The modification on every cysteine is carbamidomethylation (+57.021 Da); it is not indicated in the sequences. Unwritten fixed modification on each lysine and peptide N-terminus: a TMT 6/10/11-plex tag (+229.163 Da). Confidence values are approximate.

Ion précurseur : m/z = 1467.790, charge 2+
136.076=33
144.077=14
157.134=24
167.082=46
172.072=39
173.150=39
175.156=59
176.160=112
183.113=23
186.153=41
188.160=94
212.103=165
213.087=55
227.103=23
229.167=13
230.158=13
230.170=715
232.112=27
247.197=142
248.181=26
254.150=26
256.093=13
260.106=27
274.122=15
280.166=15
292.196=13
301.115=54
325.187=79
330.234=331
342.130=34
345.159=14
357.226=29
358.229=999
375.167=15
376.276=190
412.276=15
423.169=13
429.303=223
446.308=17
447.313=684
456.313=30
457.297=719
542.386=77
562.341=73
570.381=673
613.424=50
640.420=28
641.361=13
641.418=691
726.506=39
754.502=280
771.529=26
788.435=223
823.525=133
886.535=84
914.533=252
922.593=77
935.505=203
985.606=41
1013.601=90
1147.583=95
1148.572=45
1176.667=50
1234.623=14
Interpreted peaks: {"376.28": "y1+ +K", "447.31": "y2+ +A", "562.34": "y3+ +D", "788.44": "y5+ +PE", "935.51": "y6+ +F", "1147.58": "y8+ +PD", "1234.62": "y9+ +S", "358.23": "b1+ +Q", "457.30": "b2+ +V", "570.38": "b3+ +L", "641.42": "b4+ +A", "754.50": "b5+ +L", "914.53": "b6+ +C", "1013.60": "b7+ +V", "1176.67": "b8+ +Y", "330.23": "a1+", "429.30": "a2+", "542.39": "a3+", "613.42": "a4+", "726.51": "a5+", "886.54": "a6+", "985.61": "a7+", "212.10": "int(PN)", "213.09": "int(PD)", "227.10": "int(PE)", "232.11": "int(CV-CO)", "260.11": "int(CV)", "274.12": "int(LC)", "325.19": "int(PNL)", "342.13": "int(PED)", "345.16": "int(ALC)", "375.17": "int(YPN)", "423.17": "int(CVY)", "136.08": "immonium Y", "230.17": "cleaved tag"}
Proposed sequence: QVLALCVYPNLLSSPDFPEDAK (very high)
Mods: only the fixed ones | Formula: C128[13C]8H214N28[15N]2O39S | Calculated mass: 2933.5614 Da | Bond coverage: 15 of 21 | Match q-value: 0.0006 | Order taken from the database: P9-S13, P15-D16, P18-E19

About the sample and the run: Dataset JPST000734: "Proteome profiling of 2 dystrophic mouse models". The sample was sourced from Mus musculus. Sample details: strain: C57BL/6 background; material: tibialis anterior muscle; health: mixed: healthy and Duchenne muscular dystrophy models; time: 16 weeks of age; multiplexed genotypes: wild type, mdx, mdx52 (3 mice each); fraction: IEF fraction 24. Digestion protease: trypsin. The mass spectrometer used was Q Exactive, with HCD as the fragmentation method.